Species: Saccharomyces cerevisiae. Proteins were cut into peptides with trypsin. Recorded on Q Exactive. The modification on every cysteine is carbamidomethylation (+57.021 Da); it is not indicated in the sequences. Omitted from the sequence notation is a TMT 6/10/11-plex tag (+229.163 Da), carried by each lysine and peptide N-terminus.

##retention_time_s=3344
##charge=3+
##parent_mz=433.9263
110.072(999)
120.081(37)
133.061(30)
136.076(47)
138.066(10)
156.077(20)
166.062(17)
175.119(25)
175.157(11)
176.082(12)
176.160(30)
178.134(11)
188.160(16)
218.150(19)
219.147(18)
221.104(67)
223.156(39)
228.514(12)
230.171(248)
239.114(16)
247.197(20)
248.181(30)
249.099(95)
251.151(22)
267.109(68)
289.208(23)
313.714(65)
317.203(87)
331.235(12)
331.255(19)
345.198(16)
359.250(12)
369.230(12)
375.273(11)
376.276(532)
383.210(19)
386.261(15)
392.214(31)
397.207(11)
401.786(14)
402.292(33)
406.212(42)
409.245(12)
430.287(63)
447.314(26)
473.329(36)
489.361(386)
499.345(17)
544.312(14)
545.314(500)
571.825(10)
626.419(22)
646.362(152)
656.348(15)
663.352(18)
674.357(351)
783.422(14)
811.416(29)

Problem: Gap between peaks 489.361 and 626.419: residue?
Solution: The peaks are 137.058 apart, matching histidine (H) with residue mass 137.059.

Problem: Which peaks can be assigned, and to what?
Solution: 376.276 y1 +K | 489.361 y2 +I | 626.419 y3 +H | 313.714 y3^2 | 317.203 b1 +S | 430.287 b2 +I | 545.314 b3 +D | 674.357 b4 +E | 811.416 b5 +H | 406.212 b5^2 | 359.250 y1-NH3 | 369.230 y4-H2O^2 | 656.348 b4-H2O | 397.207 b5-H2O^2 | 289.208 a1 | 402.292 a2 | 646.362 a4 | 783.422 a5 | 223.156 internal HI-CO | 239.114 internal EH-CO | 249.099 internal EH-H2O | 251.151 internal HI | 267.109 internal EH | 110.072 imm(H) | 230.171 cleaved tag

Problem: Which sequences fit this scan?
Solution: SIDEHIK
Match confidence: high, 99%
Other candidates: none

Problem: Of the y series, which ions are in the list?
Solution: y1, y2 and y3.

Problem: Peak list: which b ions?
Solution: b1, b2, b3, b4 and b5.

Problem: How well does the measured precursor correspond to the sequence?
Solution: Since the calculated m/z is 433.9273, the error works out to -2.2 ppm.